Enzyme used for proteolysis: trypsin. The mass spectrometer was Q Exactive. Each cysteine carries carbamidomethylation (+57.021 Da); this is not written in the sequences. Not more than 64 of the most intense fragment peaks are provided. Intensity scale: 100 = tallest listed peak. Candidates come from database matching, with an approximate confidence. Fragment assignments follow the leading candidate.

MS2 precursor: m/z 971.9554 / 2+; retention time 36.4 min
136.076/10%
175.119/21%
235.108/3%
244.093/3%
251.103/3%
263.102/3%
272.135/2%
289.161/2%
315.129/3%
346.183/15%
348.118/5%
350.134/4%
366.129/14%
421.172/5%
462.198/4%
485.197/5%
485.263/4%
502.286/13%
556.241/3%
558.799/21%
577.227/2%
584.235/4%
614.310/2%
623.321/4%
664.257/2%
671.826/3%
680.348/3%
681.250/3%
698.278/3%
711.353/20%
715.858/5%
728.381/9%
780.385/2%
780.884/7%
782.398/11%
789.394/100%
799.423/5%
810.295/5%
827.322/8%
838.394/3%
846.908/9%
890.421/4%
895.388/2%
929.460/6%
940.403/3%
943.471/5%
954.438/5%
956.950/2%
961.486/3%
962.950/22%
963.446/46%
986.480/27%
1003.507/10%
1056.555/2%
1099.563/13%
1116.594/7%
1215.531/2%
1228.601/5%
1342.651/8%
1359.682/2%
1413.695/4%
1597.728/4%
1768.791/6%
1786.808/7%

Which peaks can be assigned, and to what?
175.119 -> y1 +R, 289.161 -> y2 +N, 346.183 -> y3 +G, 502.286 -> y4 +R, 728.381 -> y6 +PE, 799.423 -> y7 +A, 1003.507 -> y9 +GF, 1116.594 -> y10 +I, 558.799 -> y10 2+, 623.321 -> y11 2+ +E, 1359.682 -> y12 +N, 680.348 -> y12 2+, 715.858 -> y13 2+ +A, 789.394 -> y14 2+ +F, 846.908 -> y15 2+ +D, 890.421 -> y16 2+ +S, 251.103 -> b2 +YS, 366.129 -> b3 +D, 584.235 -> b5 +FA, 698.278 -> b6 +N, 827.322 -> b7 +E, 940.403 -> b8 +I, 1215.531 -> b11 +GFA, 1597.728 -> b14 +PER, 1768.791 -> b16 +GN, 272.135 -> y2-NH3, 485.263 -> y4-NH3, 711.353 -> y6-NH3, 782.398 -> y7-NH3, 929.460 -> y8-NH3, 986.480 -> y9-NH3, 1099.563 -> y10-NH3, 1228.601 -> y11-NH3, 1342.651 -> y12-NH3, 671.826 -> y12-NH3 2+, 1413.695 -> y13-NH3, 780.385 -> y14-H2O 2+, 780.884 -> y14-NH3 2+, 838.394 -> y15-NH3 2+, 348.118 -> b3-H2O, 681.250 -> b6-NH3, 810.295 -> b7-NH3, 556.241 -> a5, 962.950 -> precursor-H2O 2+, 963.446 -> precursor-NH3 2+, 235.108 -> internal DF-CO, 244.093 -> internal NE, 263.102 -> internal DF, 315.129 -> internal ANE, 350.134 -> internal SDF, 421.172 -> internal SDFA, 462.198 -> internal FANE, 136.076 -> imm Y

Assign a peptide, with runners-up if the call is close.
#1 YSDFANEIGFAPERGNR, probability 99%

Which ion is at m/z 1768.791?
m/z 1768.791 is b16: the first 16 residues (YSDFANEIGFAPERGN), charge 1+.

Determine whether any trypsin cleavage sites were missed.
1, C-terminal to R14.

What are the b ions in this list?
b2, b3, b5, b6, b7, b8, b11, b14 and b16.